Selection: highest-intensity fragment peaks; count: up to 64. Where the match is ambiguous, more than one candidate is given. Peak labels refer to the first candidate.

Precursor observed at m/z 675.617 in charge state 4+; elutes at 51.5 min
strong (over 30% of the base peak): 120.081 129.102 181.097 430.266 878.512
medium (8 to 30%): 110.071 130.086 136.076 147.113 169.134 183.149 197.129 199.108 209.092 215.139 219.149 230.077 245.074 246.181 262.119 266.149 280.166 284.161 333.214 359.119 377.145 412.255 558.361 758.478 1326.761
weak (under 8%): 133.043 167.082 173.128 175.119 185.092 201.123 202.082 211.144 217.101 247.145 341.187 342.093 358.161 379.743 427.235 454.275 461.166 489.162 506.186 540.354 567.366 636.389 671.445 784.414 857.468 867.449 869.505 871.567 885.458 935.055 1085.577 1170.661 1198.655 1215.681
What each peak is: 147.113 -> y1 | 246.181 -> y2 | 333.214 -> y3 | 430.266 -> y4 | 558.361 -> y5 | 671.445 -> y6 | 758.478 -> y7 | 379.743 -> y7^2+ | 871.567 -> y8 | 878.512 -> y16^2+ | 935.055 -> y17^2+ | 857.468 -> y23^3+ | 129.102 -> y1-18 | 130.086 -> y1-17 | 412.255 -> y4-18 | 540.354 -> y5-18 | 869.505 -> y16-18^2+ | 209.092 -> b2-18 | 199.108 -> a2 | 167.082 -> internal-PS-18 | 169.134 -> internal-PV-28 | 173.128 -> internal-LS-28 | 183.149 -> internal-LP-28 | 185.092 -> internal-PS | 197.129 -> internal-PV | 201.123 -> internal-LS | 202.082 -> internal-ND-28 | 211.144 -> internal-LP | 215.139 -> internal-TL | 219.149 -> internal-VF-28 | 230.077 -> internal-ND | 247.145 -> internal-VF | 262.119 -> internal-FN | 266.149 -> internal-PSV-18 | 284.161 -> internal-PSV | 358.161 -> internal-DEL | 359.119 -> internal-NDE | 377.145 -> internal-FND | 454.275 -> internal-LPSR | 506.186 -> internal-FNDE | 120.081 -> immonium F | 133.043 -> immonium C(cam)
Peptide: EPVFNDELPSRILC[+57.0215]GTLSIKPSVK (90%)
PTMs: carbamidomethylation on C14; Calculated mass: 2698.4364 Da; Matched intensity: 79%; Order taken from the database: P2-E7, P9-T16

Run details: The sample: run type: standard. The data were collected using HCD fragmentation. Material: synthetic peptides.